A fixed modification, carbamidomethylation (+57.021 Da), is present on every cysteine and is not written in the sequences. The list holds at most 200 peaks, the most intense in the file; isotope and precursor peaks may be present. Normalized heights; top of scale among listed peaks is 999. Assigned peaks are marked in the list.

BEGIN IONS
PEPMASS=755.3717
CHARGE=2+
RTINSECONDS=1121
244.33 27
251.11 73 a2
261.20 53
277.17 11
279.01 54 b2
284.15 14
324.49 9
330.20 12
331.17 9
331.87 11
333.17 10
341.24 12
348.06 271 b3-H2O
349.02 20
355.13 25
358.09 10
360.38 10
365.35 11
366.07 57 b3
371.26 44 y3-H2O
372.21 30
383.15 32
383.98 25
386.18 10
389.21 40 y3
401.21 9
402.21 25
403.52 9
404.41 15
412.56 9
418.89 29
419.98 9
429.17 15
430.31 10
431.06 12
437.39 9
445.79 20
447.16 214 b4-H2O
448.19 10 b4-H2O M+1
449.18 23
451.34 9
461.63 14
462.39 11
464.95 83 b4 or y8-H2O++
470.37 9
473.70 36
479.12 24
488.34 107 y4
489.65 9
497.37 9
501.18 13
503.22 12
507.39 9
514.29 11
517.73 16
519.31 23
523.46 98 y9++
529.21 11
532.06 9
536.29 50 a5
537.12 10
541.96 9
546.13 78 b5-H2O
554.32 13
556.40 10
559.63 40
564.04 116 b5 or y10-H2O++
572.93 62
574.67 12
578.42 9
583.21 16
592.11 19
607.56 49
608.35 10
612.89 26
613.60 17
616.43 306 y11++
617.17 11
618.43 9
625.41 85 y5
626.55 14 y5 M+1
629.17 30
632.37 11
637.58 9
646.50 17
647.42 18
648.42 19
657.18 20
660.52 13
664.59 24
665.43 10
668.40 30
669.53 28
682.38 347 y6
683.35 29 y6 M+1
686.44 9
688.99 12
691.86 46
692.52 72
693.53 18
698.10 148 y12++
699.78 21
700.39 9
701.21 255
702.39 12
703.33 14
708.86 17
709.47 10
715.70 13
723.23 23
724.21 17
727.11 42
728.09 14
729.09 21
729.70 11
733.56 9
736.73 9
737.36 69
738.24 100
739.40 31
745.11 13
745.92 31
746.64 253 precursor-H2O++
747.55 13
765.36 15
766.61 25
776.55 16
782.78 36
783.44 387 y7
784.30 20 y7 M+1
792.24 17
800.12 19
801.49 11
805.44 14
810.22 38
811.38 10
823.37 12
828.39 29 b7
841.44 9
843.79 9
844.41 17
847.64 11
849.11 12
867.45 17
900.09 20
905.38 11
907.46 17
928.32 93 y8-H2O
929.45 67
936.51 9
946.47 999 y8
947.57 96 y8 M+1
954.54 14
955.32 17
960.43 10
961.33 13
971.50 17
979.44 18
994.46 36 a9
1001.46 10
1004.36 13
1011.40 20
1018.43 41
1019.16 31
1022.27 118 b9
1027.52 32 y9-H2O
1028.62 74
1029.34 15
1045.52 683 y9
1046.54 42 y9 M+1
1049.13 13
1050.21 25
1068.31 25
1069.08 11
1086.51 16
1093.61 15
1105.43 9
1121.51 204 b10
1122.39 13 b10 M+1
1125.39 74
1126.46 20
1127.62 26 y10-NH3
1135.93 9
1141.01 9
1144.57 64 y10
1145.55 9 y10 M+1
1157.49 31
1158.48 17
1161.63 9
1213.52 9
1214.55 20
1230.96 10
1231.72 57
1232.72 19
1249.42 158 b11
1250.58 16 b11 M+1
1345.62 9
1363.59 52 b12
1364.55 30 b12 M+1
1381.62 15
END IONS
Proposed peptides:
1. DYSVVYTGHVQNK [0.99]
Modified residues: none
Chemical formula: C67H100N18O22
Monoisotopic mass: 1508.7260 Da
Error: +1.9 ppm
Matched intensity: 63%
Backbone bonds with an ion: 12 of 12
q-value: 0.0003
Species: Acetobacterium wieringae
Measured neutral mass: 1508.729 Da

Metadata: Species listed for the study: Acetobacterium wieringae and Anaerotignum neopropionicum DSM 3847. Cell pellets lysed in SDS buffer with sonication; 60 µg protein run shortly on SDS-PAGE, lane cut into four slices, reduced, alkylated, in-gel trypsin digested, C18 cleanup; nanoLC C18 reversed phase, LTQ-Orbitrap XL positive mode, data-dependent CID MS/MS, label-free quantitation. Recorded for this sample: strain: Acetobacterium wieringae strain JM + Anaerotignum neopropionicum DSM 3847; material: cell pellet; treatment: carbon monoxide with 20 mM acetate; medium: basal medium with 1 mM formate, 0.1 g/L yeast extract, 20 mM acetate, CO/N2/CO2 (50:30:20) headspace; time: day 4; extract: SDS lysate, in-gel trypsin digest; fraction: gel slice 1. Protease: trypsin. Ion dissociation was performed by CID. Fragments were measured at unit resolution, so match them within 0.5 m/z.